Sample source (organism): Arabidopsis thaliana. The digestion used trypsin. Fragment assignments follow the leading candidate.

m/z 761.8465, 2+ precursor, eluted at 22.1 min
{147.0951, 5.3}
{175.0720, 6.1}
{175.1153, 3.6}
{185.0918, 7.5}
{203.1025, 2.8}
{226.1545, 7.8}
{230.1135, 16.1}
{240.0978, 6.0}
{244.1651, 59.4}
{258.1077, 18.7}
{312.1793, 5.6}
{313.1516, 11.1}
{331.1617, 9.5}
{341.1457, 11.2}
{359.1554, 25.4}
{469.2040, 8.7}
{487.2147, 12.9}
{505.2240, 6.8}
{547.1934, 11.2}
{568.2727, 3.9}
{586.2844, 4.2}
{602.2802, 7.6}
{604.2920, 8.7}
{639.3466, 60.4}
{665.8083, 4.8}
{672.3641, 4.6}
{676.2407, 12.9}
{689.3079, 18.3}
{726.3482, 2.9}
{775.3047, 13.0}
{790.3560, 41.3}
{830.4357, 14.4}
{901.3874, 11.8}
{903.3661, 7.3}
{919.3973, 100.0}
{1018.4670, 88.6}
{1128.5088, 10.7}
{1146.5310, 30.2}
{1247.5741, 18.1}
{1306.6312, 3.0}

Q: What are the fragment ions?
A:
175.0720: b2
185.0918: int(TT-18)
203.1025: int(TT)
226.1545: y2-18
230.1135: int(TQ)
244.1651: y2
258.1077: b3-18
313.1516: int(TTQ-18)
331.1617: int(TTQ)
359.1554: b4-18
487.2147: b5-18
505.2240: b5
586.2844: b6-18
602.2802: y5
604.2920: b6
665.8083: y12-18^2
689.3079: y6
790.3560: y7
901.3874: y8-18
919.3973: y8
1018.4670: y9
1128.5088: y10-18
1146.5310: y10
1247.5741: y11

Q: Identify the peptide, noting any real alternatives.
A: SSTTQVETSNEDPK
How sure: high

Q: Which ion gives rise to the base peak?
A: Identity of m/z 919.3973: y8 - the last 8 residues (ETSNEDPK), charge 1+.

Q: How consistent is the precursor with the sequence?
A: The error is -0.7 ppm relative to the theoretical m/z of 761.8470.